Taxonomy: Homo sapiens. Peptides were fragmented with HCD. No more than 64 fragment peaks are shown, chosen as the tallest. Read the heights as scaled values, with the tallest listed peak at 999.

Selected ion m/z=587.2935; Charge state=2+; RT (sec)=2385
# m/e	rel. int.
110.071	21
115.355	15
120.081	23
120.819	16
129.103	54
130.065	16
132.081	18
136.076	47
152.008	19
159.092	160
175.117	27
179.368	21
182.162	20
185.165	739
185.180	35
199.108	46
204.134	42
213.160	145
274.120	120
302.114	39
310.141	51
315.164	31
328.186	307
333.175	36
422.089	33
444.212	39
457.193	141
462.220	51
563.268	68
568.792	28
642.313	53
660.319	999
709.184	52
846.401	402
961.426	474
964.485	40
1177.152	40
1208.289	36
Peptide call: VIDWPTEEGK
Assignment confidence: high
Alternatives: nothing close
Formula: C53H80N12O18; Theoretical neutral mass: 1172.5714 Da; Share of listed intensity explained: 88%; Backbone bonds with an ion: 7 of 9; Protein: Retinoid-inducible serine carboxypeptidase (SCPEP1, Q9HB40); Residues: 28-37; Neutral mass: 1172.572 Da
Matched peaks:
660.319: y6
185.165: a2
961.426: y8
846.401: y7
328.186: b3
159.092: W immonium
213.160: b2
457.193: internal PTEE
274.120: internal DW-CO
563.268: y5
129.103: y1-H2O
642.313: y6-H2O
462.220: y4
199.108: internal PT
204.134: y2
444.212: y4-H2O
302.114: internal DW
333.175: y3
315.164: y3-H2O